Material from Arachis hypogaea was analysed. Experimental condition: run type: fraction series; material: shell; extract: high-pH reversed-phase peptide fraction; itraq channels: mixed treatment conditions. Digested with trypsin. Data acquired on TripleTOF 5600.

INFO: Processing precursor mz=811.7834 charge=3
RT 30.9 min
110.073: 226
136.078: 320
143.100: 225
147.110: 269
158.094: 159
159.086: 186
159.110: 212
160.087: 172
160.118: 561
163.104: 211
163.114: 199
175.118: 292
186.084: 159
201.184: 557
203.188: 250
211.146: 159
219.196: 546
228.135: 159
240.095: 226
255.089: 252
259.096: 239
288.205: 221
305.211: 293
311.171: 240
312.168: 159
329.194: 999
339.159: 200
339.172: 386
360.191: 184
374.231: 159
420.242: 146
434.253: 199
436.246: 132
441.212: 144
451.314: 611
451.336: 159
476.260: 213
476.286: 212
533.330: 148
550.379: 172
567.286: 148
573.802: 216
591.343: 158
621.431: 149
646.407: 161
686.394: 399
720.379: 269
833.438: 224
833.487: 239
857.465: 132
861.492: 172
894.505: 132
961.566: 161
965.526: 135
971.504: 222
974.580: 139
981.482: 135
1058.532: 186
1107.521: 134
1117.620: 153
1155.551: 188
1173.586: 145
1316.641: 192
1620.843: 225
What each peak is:
y1	451.314
y2	550.379
y3	621.431
y7	1117.620
y13^2+	857.465
b3	591.343
b4	720.379
Imm-Y	136.078
whole tag	305.211
First choice: [+304.2054]-SAQELQQGAVEFGYAVK[+304.2054], 0.90
Modifications: an iTRAQ 8-plex tag on the N-terminus and an iTRAQ 8-plex tag on K17 | Molecular formula: C95[13C]14H173N27[15N]2O33 | Bonds covered: 6 of 16 | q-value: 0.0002 | Protein match: SLH domain-containing protein (Ahy_B05g073956, A0A444YXI4) | Precursor neutral mass: 2432.328 Da | Residues whose order the peaks leave open: S1-Q3, L5-V10, E11-Y14